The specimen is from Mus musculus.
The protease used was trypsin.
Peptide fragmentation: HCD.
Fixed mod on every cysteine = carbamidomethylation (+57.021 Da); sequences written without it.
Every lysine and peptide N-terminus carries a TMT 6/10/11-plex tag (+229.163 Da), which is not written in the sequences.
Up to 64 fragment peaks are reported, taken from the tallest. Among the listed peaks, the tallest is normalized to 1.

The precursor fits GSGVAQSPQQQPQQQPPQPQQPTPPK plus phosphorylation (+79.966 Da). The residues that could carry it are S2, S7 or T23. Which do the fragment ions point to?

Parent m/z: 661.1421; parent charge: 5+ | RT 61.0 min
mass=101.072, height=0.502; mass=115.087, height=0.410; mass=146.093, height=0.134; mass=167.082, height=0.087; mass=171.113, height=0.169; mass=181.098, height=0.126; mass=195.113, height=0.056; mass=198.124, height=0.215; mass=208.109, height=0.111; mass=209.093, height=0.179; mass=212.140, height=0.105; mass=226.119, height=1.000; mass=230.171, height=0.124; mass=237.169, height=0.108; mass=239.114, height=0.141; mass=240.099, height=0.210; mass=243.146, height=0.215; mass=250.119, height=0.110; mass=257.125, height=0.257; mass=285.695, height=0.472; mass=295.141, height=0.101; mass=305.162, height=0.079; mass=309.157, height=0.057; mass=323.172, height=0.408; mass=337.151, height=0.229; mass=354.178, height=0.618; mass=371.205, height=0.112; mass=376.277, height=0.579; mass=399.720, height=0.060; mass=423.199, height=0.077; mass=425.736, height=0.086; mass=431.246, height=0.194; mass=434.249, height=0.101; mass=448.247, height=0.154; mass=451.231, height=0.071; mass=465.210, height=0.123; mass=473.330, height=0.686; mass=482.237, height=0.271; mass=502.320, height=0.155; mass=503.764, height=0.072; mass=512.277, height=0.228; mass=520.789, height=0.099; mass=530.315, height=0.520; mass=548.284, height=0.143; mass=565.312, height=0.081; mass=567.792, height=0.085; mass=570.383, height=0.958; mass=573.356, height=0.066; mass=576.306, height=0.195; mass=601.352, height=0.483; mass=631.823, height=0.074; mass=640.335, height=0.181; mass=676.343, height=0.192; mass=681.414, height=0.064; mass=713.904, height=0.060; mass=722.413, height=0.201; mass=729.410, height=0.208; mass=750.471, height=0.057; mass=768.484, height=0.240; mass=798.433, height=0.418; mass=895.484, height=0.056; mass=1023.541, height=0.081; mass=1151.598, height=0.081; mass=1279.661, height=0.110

Looking at b4 at 530.315, b5 at 601.352 and b6 at 729.410, the match is with S7, not with S2. Fits S7, not T23: y11++ at 722.413 and y5 at 768.484. S7 is the modified position, so the peptide reads GSGVAQS(+79.97)PQQQPQQQPPQPQQPTPPK.

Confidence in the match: 0.99
Assignments: 570.383 (y3), 473.330 (y2), 354.178 (int PQQ), 376.277 (y1), 530.315 (b4), 101.072 (imm(Q)), 601.352 (b5), 285.695 (y3++), 798.433 (b7-H3PO4), 323.172 (int QPP), 482.237 (int PQQQ), 768.484 (y5), 729.410 (b6), 722.413 (y11++), 431.246 (b3), 676.343 (int PQQQPP), 502.320 (a4), 548.284 (int PPQPQ), 230.171 (whole tag), 1279.661 (b11-H3PO4), 237.169 (y2++), 1023.541 (b9-H3PO4), 1151.598 (b10-H3PO4), 451.231 (int QQPP), 573.356 (a5), 713.904 (y11-NH3++), 750.471 (y5-H2O), 895.484 (b8-H3PO4)